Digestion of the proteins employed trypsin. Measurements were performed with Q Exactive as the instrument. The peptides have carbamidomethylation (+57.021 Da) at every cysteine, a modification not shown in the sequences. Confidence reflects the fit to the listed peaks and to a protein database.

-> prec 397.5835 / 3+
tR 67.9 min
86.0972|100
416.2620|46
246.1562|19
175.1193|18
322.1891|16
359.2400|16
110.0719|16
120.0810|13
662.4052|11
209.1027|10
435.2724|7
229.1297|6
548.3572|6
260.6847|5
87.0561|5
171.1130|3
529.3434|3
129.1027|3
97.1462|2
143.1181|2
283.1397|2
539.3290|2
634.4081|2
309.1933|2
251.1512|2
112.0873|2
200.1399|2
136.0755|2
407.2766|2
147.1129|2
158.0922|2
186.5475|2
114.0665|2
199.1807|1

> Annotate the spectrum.
175.1193,y1 +R
246.1562,y2 +A
359.2400,y3 +L
416.2620,y4 +G
529.3434,y5 +L
539.3290,y10(2+)
322.1891,b3 +IAH
435.2724,b4 +L
548.3572,b5 +L
662.4052,b6 +N
158.0922,y1-17
229.1297,y2-17
407.2766,a4
634.4081,a6
143.1181,internal LG-28
171.1130,internal LG
209.1027,internal AH
251.1512,internal HL
86.0972,imm(L/I)
87.0561,imm(N)
110.0719,imm(H)
112.0873,imm(R-17)

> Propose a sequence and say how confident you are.
IAHLLNLGLAR - high